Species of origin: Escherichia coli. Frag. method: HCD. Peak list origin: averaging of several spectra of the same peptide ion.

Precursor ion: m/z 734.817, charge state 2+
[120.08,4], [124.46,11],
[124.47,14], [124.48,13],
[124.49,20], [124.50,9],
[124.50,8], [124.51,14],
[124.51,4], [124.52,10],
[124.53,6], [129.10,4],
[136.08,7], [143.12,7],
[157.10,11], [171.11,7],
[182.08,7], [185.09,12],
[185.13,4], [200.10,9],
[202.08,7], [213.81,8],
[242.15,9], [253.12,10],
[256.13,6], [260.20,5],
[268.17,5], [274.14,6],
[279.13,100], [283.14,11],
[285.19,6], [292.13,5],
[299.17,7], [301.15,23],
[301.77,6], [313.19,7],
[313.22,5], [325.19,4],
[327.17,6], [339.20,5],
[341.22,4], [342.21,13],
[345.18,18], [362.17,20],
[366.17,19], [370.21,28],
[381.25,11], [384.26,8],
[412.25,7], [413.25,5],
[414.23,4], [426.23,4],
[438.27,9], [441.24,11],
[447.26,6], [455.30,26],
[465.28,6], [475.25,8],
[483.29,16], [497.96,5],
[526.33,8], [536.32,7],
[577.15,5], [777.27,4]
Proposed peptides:
1. NSVIGDDC(+57.02)EISPY (99%)
Modified residues: carbamidomethylation on C8; Chemical formula: C61H93N15O25S; Calculated monoisotopic mass: 1467.6188 Da; Intensity explained: 27%; Cleavages seen: 6 of 12; Order not shown by the fragments: N1-S2, G5-I10
Fragment matches: 136.08 (imm(Y)); 182.08 (y1); 202.08 (b2); 279.13 (y2); 283.14 (b3-H2O); 301.15 (b3); 366.17 (y3); 414.23 (b4)